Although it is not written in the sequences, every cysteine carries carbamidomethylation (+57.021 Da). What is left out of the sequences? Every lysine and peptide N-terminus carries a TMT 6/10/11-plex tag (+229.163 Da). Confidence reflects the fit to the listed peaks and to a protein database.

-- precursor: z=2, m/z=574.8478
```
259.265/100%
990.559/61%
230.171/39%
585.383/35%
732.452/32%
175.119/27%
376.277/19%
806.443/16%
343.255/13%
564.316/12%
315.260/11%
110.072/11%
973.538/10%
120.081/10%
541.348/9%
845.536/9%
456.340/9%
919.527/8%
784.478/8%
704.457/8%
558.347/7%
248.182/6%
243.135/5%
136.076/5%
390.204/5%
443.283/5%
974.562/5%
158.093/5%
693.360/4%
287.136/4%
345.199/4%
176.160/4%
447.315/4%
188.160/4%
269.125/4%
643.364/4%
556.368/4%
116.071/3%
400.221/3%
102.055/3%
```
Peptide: IIEFIER
Estimated confidence: 99%
Elemental formula: C51[13C]4H90N11[15N]O14
Intensity explained: 46%
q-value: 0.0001
Protein match: Multidrug-efflux transporter 2 regulator (bltR, P39842)
Precursor neutral mass: 1147.681 Da
Residues the ladder does not order: none
Fragment matches: {"102.06": "imm. E", "120.08": "imm. F", "158.09": "y1-NH3", "175.12": "y1", "230.17": "tag ion", "287.14": "y2-NH3", "315.26": "a1", "343.26": "b1", "390.20": "IEF internal", "400.22": "y3-NH3", "456.34": "b2", "564.32": "y4", "585.38": "b3", "693.36": "y5", "704.46": "a4", "732.45": "b4", "806.44": "y6", "845.54": "b5"}

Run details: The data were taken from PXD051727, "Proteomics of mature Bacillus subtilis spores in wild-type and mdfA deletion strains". Organism: Bacillus subtilis PY79. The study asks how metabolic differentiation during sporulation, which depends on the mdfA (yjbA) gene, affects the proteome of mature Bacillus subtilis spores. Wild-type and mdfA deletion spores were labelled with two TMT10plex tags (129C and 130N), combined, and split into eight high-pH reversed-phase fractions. Digestion was done with trypsin. MS/MS acquired on Orbitrap Fusion.